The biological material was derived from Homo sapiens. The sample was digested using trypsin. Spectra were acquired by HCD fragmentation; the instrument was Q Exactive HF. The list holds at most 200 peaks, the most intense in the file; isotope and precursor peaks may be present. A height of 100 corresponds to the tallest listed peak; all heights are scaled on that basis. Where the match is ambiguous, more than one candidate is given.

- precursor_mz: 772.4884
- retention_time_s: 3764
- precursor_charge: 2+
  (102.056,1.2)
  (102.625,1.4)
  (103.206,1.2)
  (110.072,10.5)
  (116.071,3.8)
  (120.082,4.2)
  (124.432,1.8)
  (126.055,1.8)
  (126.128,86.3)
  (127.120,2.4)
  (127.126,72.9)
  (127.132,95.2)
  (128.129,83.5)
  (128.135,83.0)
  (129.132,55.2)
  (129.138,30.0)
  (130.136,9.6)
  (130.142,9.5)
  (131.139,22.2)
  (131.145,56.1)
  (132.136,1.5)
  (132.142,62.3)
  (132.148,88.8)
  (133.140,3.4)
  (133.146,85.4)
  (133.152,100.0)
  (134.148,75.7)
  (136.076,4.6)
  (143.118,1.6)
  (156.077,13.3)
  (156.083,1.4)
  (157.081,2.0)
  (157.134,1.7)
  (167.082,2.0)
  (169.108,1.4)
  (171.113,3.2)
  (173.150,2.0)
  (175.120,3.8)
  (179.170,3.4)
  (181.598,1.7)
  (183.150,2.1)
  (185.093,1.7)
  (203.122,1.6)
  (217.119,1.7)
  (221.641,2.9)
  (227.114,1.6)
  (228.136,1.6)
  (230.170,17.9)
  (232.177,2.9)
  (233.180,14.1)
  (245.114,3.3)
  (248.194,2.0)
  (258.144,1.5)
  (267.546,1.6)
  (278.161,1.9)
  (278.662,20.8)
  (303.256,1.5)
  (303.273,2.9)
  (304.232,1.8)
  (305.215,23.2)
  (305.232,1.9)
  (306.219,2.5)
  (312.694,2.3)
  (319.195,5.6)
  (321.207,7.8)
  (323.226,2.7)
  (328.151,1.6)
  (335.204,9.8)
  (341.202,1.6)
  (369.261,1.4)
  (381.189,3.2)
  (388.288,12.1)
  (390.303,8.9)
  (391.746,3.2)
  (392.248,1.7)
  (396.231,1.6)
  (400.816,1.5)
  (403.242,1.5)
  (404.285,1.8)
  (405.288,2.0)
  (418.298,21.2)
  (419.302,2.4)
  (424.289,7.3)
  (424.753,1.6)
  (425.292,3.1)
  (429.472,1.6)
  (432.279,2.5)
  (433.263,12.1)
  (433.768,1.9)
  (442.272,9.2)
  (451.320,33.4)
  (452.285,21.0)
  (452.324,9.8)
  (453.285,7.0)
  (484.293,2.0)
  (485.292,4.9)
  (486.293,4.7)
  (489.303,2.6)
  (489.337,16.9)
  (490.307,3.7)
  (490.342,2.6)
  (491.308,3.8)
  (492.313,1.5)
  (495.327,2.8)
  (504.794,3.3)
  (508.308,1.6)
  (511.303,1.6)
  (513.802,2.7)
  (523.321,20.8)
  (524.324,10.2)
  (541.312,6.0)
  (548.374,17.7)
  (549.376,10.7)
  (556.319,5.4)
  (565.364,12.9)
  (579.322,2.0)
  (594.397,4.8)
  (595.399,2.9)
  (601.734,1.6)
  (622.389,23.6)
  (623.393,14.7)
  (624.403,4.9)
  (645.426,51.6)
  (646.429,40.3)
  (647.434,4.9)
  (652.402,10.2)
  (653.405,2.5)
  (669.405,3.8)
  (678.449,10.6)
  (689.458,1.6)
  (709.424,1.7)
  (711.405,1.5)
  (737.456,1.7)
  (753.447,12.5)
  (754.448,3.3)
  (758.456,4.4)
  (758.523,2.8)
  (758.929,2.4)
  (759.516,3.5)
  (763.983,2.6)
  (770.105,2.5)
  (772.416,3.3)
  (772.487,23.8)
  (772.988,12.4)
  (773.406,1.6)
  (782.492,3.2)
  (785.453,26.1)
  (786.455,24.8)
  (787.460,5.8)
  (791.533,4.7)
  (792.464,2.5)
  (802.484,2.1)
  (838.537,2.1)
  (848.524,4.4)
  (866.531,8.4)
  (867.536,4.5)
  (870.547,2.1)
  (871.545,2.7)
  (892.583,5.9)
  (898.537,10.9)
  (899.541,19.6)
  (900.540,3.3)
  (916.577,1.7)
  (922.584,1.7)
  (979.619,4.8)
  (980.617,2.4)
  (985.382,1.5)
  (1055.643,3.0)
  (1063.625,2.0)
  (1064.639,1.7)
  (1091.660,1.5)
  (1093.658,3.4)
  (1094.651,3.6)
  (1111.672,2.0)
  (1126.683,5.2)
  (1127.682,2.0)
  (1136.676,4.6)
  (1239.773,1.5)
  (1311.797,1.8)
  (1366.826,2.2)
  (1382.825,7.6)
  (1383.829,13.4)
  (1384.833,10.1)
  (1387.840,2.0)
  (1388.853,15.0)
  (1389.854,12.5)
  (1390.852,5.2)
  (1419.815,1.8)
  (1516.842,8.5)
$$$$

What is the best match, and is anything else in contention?
(tmtpro)-LAYTLLNK(tmtpro)
Estimated confidence: 99%

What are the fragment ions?
* 451.320 = y1
* 565.364 = y2
* 678.449 = y3
* 791.533 = y4
* 892.583 = y5
* 1055.643 = y6
* 1126.683 = y7
* 418.298 = b1
* 489.337 = b2
* 652.402 = b3
* 753.447 = b4
* 866.531 = b5
* 979.619 = b6
* 1093.658 = b7
* 848.524 = b5-H2O
* 390.303 = a1
* 838.537 = a5
* 763.983 = p-NH3++
* 772.487 = p++
* 136.076 = Y immonium
* 305.215 = intact tag
* 126.128 = reporter ion
* 127.120 = reporter ion
* 127.126 = reporter ion
* 127.132 = reporter ion
* 128.129 = reporter ion
* 128.135 = reporter ion
* 129.132 = reporter ion
* 129.138 = reporter ion
* 130.136 = reporter ion
* 130.142 = reporter ion
* 131.139 = reporter ion
* 131.145 = reporter ion
* 132.136 = reporter ion
* 132.142 = reporter ion
* 132.148 = reporter ion
* 133.140 = reporter ion
* 133.146 = reporter ion
* 133.152 = reporter ion
* 134.148 = reporter ion
* 306.219 = intact tag iso1
* 419.302 = b1 iso1
* 452.324 = y1 iso1
* 490.342 = b2 iso1
* 653.405 = b3 iso1
* 754.448 = b4 iso1
* 772.988 = p++ iso1
* 867.536 = b5 iso1
* 980.617 = b6 iso1
* 1127.682 = y7 iso1
Likely interfering peptide: (tmtpro)-FAVYLPPK(tmtpro)/2 at m/z 771.98, with b2 523.321, y2 548.374, b3 622.389, y3 645.426, b4 785.453, b5 898.537